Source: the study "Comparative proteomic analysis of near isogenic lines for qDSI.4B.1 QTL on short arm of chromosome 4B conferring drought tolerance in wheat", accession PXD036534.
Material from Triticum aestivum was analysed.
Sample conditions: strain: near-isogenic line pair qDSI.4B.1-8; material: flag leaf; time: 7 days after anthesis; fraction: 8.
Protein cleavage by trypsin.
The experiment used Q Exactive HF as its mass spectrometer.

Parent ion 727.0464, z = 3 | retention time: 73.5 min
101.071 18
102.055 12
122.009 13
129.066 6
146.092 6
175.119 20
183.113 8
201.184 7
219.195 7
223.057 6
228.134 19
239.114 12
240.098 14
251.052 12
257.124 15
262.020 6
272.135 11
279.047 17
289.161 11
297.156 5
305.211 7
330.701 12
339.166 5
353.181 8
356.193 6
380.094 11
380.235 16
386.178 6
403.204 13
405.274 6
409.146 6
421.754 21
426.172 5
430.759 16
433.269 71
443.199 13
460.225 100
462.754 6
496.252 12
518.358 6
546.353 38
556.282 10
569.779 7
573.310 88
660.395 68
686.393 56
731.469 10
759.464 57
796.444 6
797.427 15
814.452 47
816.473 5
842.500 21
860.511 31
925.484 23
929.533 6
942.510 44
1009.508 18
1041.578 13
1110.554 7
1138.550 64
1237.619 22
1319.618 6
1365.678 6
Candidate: [+304.2054]-QINVTC[+45.9877]EVQQLLGNNR (prob. 99%)
Formula: C83[13C]7H155N28[15N]O29S2; Calculated mass: 2178.1192 Da; Precursor error: -0.8 ppm; Intensity explained: 83%; Cleavages seen: 15 of 15; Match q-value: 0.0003; Neutral mass: 2178.117 Da; Residues whose order the peaks leave open: none
Marked peaks: 101.071: imm(Q), 102.055: imm(E), 175.119: y1, 223.057: internal TC[+45.9877]-CO, 228.134: internal IN, 251.052: internal TC[+45.9877], 257.124: internal QQ, 272.135: y2-NH3, 279.047: internal C[+45.9877]E, 289.161: y2, 305.211: tag ion, 356.193: internal VQQ, 380.094: internal TC[+45.9877]E, 386.178: y3-NH3, 403.204: y3, 405.274: a1, 433.269: b1, 443.199: y4-NH3, 460.225: y4, 518.358: a2, 546.353: b2, 556.282: y5-NH3, 573.310: y5, 660.395: b3, 686.393: y6, 731.469: a4, 759.464: b4, 797.427: y7-NH3, 814.452: y7, 842.500: b5-H2O, 860.511: b5, 925.484: y8-NH3, 942.510: y8, 1009.508: b6, 1041.578: y9, 1110.554: a7, 1138.550: b7, 1237.619: b8, 1319.618: y11, 1365.678: b9